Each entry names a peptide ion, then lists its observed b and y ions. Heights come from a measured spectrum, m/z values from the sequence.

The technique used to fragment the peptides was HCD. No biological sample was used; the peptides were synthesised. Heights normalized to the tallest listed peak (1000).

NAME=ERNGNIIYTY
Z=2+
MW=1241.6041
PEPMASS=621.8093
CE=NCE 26
Ion m/z | INTENSITY | assignment
182.081 | 240 | y1
283.129 | 580 | y2
342.675 | 40 | b6++
399.217 | 90 | b7++
446.192 | 150 | y3
480.749 | 60 | b8++
531.272 | 160 | b9++
559.276 | 20 | y4
571.258 | 40 | b5
684.342 | 380 | b6
797.426 | 1000 | b7
960.490 | 780 | b8
1061.537 | 200 | b9
//

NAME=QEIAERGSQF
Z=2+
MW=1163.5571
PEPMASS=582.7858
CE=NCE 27
Ion m/z | INTENSITY | assignment
166.086 | 370 | y1
258.108 | 350 | b2
294.145 | 60 | y2
371.193 | 130 | b3
381.177 | 30 | y3
397.693 | 50 | y7++
454.235 | 60 | y8++
500.246 | 140 | b9++
594.299 | 200 | y5
723.342 | 360 | y6
727.373 | 30 | b6
794.379 | 1000 | y7
871.427 | 90 | b8
907.463 | 850 | y8
999.485 | 90 | b9
1036.506 | 110 | y9
//

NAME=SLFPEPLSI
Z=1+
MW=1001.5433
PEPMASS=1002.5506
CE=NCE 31
Ion m/z | INTENSITY | assignment
201.123 | 140 | b2
219.134 | 90 | y2
332.218 | 30 | y3
348.192 | 70 | b3
429.271 | 1000 | y4
445.245 | 50 | b4
558.313 | 50 | y5
574.287 | 20 | b5
655.366 | 380 | y6
671.340 | 30 | b6
784.424 | 30 | b7
802.435 | 130 | y7
//

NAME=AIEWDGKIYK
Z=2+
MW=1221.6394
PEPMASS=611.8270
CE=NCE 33
Ion m/z | INTENSITY | assignment
147.113 | 280 | y1
185.128 | 750 | b2
310.176 | 310 | y2
314.171 | 180 | b3
423.260 | 140 | y3
455.245 | 110 | y7++
500.250 | 40 | b4
519.766 | 110 | y8++
551.355 | 40 | y4
576.308 | 120 | y9++
608.377 | 410 | y5
615.277 | 30 | b5
723.404 | 550 | y6
909.483 | 740 | y7
913.478 | 80 | b8
1038.526 | 1000 | y8
1076.541 | 60 | b9
//

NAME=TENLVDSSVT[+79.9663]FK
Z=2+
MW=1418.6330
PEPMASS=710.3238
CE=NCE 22
Ion m/z | INTENSITY | assignment
147.113 | 90 | y1
231.098 | 550 | b2
294.181 | 60 | y2
345.140 | 470 | b3
458.225 | 600 | b4
475.195 | 190 | y3
557.293 | 380 | b5
574.264 | 40 | y4
595.279 | 190 | y10++
672.320 | 120 | b6
748.328 | 200 | y6
759.352 | 40 | b7
863.355 | 1000 | y7
945.452 | 40 | b9
962.423 | 940 | y8
1075.507 | 230 | y9
1189.550 | 500 | y10
//

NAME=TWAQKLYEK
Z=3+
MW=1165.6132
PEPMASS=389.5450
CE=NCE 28
Ion m/z | INTENSITY | assignment
147.113 | 440 | y1
276.155 | 180 | y2
276.655 | 20 | y4++
288.134 | 310 | b2
340.703 | 50 | y5++
359.171 | 30 | b3
404.732 | 90 | y6++
439.219 | 430 | y3
440.250 | 1000 | y7++
533.290 | 400 | y8++
552.303 | 480 | y4
680.398 | 750 | y5
808.456 | 190 | y6
879.493 | 200 | y7
891.472 | 50 | b7
//

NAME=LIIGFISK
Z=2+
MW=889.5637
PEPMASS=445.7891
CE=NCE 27
Ion m/z | INTENSITY | assignment
147.113 | 20 | y1
227.175 | 270 | b2
234.145 | 110 | y2
332.705 | 20 | y6++
347.229 | 50 | y3
494.297 | 30 | y4
551.319 | 250 | y5
664.403 | 1000 | y6
777.487 | 110 | y7
//

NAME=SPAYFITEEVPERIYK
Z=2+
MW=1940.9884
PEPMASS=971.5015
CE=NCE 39
Ion m/z | INTENSITY | assignment
147.113 | 70 | y1
185.092 | 560 | b2
256.129 | 1000 | b3
310.176 | 70 | y2
419.193 | 260 | b4
423.260 | 40 | y3
566.261 | 140 | b5
579.361 | 170 | y4
679.345 | 20 | b6
805.457 | 470 | y6
904.525 | 290 | y7
1033.568 | 190 | y8
1162.610 | 170 | y9
1263.658 | 480 | y10
1376.742 | 280 | y11
1523.810 | 240 | y12
1686.874 | 90 | y13
1757.911 | 50 | y14
//

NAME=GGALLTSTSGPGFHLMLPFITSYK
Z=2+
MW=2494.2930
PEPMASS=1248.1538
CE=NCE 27
Ion m/z | INTENSITY | assignment
147.113 | 50 | y1
186.087 | 40 | b3
299.171 | 220 | b4
310.176 | 120 | y2
397.208 | 230 | y3
412.255 | 140 | b5
498.256 | 460 | y4
513.303 | 120 | b6
600.335 | 60 | b7
611.340 | 120 | y5
701.383 | 40 | b8
758.408 | 30 | y6
788.415 | 60 | b9
845.436 | 60 | b10
854.450 | 60 | y15++
855.461 | 1000 | y7
897.966 | 70 | y16++
942.987 | 40 | b19++
948.490 | 60 | y17++
968.545 | 280 | y8
992.006 | 130 | y18++
999.511 | 80 | b12
1042.530 | 270 | y19++
1050.053 | 40 | b21++
1099.072 | 130 | y20++
1099.586 | 370 | y9
1146.579 | 80 | b13
1155.614 | 70 | y21++
1175.101 | 30 | b23++
1191.132 | 30 | y22++
1212.670 | 200 | y10
1219.643 | 40 | y23++
1283.638 | 160 | b14
1349.729 | 200 | y11
1396.722 | 120 | b15
1496.797 | 40 | y12
1527.762 | 160 | b16
1640.846 | 490 | b17
1650.871 | 230 | y14
1707.893 | 220 | y15
1794.925 | 150 | y16
1884.968 | 50 | b19
1895.972 | 90 | y17
1983.004 | 80 | y18
1998.052 | 110 | b20
//

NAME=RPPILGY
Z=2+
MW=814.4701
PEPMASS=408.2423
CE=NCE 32
Ion m/z | INTENSITY | assignment
182.081 | 1000 | y1
232.653 | 50 | b4++
239.103 | 560 | y2
254.161 | 520 | b2
289.195 | 20 | b5++
317.705 | 20 | b6++
351.214 | 40 | b3
352.187 | 30 | y3
464.298 | 910 | b4
562.324 | 10 | y5
577.382 | 450 | b5
634.404 | 540 | b6
//

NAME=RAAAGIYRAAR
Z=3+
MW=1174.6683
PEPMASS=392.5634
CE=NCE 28
Ion m/z | INTENSITY | assignment
175.119 | 520 | y1
214.124 | 40 | b5++
228.146 | 30 | b2
237.151 | 50 | y4++
246.156 | 110 | y2
299.183 | 100 | b3
317.193 | 470 | y3
318.682 | 100 | y5++
370.220 | 100 | b4
375.224 | 20 | y6++
403.735 | 50 | y7++
427.241 | 1000 | b5
430.248 | 170 | b8++
439.254 | 110 | y8++
465.767 | 80 | b9++
474.772 | 340 | y9++
501.286 | 200 | b10++
510.291 | 940 | y10++
540.325 | 350 | b6
636.358 | 10 | y5
703.389 | 40 | b7
//